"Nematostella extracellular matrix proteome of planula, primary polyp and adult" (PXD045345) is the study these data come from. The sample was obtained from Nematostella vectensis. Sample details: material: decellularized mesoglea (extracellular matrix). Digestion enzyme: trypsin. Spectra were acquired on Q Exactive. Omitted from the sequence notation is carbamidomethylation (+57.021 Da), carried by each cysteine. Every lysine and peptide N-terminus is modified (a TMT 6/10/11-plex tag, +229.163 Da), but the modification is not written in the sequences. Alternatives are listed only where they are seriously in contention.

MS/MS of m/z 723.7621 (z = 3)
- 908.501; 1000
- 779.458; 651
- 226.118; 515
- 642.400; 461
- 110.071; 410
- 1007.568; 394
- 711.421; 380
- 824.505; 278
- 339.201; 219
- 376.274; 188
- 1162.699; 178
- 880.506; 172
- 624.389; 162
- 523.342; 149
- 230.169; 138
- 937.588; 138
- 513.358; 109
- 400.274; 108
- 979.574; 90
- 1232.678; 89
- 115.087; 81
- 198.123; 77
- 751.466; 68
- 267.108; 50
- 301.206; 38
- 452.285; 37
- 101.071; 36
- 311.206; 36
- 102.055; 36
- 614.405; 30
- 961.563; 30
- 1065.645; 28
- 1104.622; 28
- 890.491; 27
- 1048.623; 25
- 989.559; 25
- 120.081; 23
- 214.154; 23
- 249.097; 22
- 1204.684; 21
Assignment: AVIEHEVPQILSTFK
Match probability: 0.99
Other possibilities: none found
Modified residues: only the fixed ones | Formula: C95[13C]8H167N21[15N]2O27 | Monoisotopic mass: 2168.2611 Da | Error: +1.6 ppm | Share of listed intensity explained: 97% | Cleavages seen: 14 of 14 | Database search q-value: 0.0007 | Precursor neutral mass: 2168.264 Da | Order not fixed by the main ion series: none
Ions assigned:
y1 376.27
y2 523.34
y3 624.39
y4 711.42
y5 824.51
y6 937.59
y7 1065.65
y8 1162.70
b1 301.21
b2 400.27
b3 513.36
b4 642.40
b5 779.46
b6 908.50
b7 1007.57
b8 1104.62
b9 1232.68
y7-NH3 1048.62
b6-H2O 890.49
b7-H2O 989.56
a4 614.41
a5 751.47
a6 880.51
a7 979.57
a9 1204.68
int PQ-CO 198.12
int PQ 226.12
int EH-H2O 249.10
int EH 267.11
int PQI 339.20
int PQIL 452.29
immonium Q 101.07
immonium E 102.06
immonium H 110.07
immonium F 120.08
intact tag 230.17